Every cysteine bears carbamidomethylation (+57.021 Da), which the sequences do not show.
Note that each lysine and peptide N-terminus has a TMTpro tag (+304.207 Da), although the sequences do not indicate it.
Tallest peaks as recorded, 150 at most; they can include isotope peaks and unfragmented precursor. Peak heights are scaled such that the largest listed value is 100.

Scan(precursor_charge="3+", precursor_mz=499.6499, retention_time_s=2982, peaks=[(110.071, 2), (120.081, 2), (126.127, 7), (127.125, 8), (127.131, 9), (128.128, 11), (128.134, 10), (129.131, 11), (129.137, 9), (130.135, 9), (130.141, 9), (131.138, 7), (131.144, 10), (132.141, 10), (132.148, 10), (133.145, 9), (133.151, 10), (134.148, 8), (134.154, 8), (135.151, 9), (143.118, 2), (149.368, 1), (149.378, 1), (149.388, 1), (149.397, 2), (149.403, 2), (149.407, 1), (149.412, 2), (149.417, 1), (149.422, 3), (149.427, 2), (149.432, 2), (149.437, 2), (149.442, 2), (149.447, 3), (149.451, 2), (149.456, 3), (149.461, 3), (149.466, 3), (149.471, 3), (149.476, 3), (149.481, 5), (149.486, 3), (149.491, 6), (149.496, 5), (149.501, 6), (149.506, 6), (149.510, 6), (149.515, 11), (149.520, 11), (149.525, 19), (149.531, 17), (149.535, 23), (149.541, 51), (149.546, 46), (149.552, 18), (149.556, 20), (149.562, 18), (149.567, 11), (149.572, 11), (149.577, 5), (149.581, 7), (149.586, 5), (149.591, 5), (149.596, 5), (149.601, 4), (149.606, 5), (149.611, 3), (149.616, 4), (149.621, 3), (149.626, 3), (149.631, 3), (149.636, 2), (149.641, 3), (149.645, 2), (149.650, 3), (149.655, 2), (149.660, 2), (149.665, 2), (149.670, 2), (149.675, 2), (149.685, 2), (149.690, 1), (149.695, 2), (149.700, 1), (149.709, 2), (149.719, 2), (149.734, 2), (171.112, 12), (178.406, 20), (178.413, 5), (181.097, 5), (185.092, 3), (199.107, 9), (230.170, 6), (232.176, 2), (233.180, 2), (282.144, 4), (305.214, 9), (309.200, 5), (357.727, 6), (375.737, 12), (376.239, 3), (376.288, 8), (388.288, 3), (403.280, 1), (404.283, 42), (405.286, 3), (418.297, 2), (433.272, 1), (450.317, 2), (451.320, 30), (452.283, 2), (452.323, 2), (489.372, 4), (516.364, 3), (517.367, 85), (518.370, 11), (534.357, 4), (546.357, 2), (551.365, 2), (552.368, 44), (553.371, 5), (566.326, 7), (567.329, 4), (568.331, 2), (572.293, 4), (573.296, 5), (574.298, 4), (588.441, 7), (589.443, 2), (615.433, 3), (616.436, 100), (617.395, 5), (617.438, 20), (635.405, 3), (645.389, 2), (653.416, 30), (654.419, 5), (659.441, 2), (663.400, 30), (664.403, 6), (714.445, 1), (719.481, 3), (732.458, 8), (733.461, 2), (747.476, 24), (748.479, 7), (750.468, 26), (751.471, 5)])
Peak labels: 451.320 is y1+ +K | 552.368 is y2+ +T | 653.416 is y3+ +T | 750.468 is y4+ +P | 375.737 is y4++ | 404.283 is b1+ +V | 517.367 is b2+ +I | 616.436 is b3+ +V | 747.476 is b4+ +M | 534.357 is y2-H2O+ | 635.405 is y3-H2O+ | 732.458 is y4-H2O+ | 376.288 is a1+ | 489.372 is a2+ | 588.441 is a3+ | 719.481 is a4+ | 171.112 is internal PT-CO | 181.097 is internal PT-H2O | 199.107 is internal PT | 305.214 is cleaved tag | 126.127 is reporter | 127.125 is reporter | 127.131 is reporter | 128.128 is reporter | 128.134 is reporter | 129.131 is reporter | 129.137 is reporter | 130.135 is reporter | 130.141 is reporter | 131.138 is reporter | 131.144 is reporter | 132.141 is reporter | 132.148 is reporter | 133.145 is reporter | 133.151 is reporter | 134.148 is reporter | 134.154 is reporter | 135.151 is reporter | 376.239 is y4++ M+1 | 405.286 is b1+ M+1 | 452.323 is y1+ M+1 | 518.370 is b2+ M+1 | 553.371 is y2+ M+1 | 589.443 is a3+ M+1 | 617.438 is b3+ M+1 | 654.419 is y3+ M+1 | 733.461 is y4-H2O+ M+1 | 748.479 is b4+ M+1 | 751.471 is y4+ M+1
Best candidate: VIVMPTTK
Confidence in the match: very high, 99%
Formula: C56[13C]14H123N11[15N]4O17S; Matched intensity: 55%; Backbone bonds with an ion: 7 of 7; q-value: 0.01; From protein: Isoleucine--tRNA ligase, mitochondrial (IARS2, Q9NSE4); Protein positions: 977-984; Measured neutral mass: 1495.928 Da; Stretches of unproven order: none

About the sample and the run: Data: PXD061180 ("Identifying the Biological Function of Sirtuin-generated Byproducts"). The sample originates from Homo sapiens. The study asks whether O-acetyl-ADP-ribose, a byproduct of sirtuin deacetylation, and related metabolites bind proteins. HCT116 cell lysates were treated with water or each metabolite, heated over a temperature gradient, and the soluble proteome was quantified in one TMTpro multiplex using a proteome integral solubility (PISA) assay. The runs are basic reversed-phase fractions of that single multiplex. The sample: strain: HCT116; material: cell lysate; extract: soluble fraction after 48-58 °C heat gradient; multiplexed treatments: water control, O-acetyl-ADP-ribose, ADP-ribose, nicotinamide, NAD, AMP (1 mM each). Proteolysis was carried out with trypsin. How were the spectra acquired? On Orbitrap Fusion Lumos, using HCD.